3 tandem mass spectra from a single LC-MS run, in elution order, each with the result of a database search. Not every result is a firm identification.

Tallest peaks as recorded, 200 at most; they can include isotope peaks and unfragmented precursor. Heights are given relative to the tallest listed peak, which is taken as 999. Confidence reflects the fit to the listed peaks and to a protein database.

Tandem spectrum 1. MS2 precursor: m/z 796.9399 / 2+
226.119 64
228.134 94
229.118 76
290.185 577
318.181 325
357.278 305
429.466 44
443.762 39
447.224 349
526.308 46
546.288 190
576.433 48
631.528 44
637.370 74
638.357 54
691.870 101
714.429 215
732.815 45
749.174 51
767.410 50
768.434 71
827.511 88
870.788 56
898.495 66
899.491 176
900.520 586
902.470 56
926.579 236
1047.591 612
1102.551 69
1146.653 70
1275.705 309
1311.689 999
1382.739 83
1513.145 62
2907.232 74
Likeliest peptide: [Carbamidomethyl]-LFEVFPLALMVEK
Estimated probability: 30%
Alternative assignments: something unlisted (confidence 70%)
Peak labels: 229.118 is internal EV, 290.185 is a2, 318.181 is b2, 447.224 is b3, 526.308 is internal PLALM, 546.288 is b4, 638.357 is y11^2, 900.520 is y8, 1047.591 is y9, 1146.653 is y10, 1275.705 is y11

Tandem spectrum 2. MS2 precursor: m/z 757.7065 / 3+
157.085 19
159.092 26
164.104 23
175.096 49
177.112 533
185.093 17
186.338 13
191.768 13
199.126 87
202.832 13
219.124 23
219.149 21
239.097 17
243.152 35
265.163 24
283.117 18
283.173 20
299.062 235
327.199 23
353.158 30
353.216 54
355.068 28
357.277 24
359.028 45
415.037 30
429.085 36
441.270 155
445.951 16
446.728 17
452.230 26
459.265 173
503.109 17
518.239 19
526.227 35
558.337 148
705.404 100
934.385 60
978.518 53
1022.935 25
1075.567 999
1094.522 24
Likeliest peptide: QNNSVFEDM[Oxidation]IPSWFVGVAGR picked at isotope +2
Estimated probability: 90%
Peak labels: 159.092 is imm W, 185.093 is internal PS, 459.265 is y5, 518.239 is internal PSWF, 526.227 is b5-NH3, 558.337 is y6, 705.404 is y7, 934.385 is b8, 978.518 is y9, 1075.567 is y10

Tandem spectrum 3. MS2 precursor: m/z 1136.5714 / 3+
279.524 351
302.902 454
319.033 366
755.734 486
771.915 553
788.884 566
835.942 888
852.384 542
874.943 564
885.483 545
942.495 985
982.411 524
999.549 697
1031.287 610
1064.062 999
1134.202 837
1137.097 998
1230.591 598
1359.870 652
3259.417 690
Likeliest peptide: SLIEALIHAGAHLDTQVNIEWLDSENFNEK picked at isotope +1
Estimated probability: 60%
Alternative assignments: something unlisted (confidence 40%)
Peak labels: 771.915 is b15^2, 835.942 is b16^2, 885.483 is b17^2, 942.495 is b18^2, 982.411 is y8

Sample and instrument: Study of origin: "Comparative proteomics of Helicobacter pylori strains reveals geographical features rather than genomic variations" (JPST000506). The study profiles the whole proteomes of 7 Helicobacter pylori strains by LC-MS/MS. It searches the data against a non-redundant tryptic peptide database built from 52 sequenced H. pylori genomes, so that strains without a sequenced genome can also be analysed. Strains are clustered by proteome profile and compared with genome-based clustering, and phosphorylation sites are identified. Sample details: organism: Helicobacter pylori. Enzyme used for proteolysis: trypsin.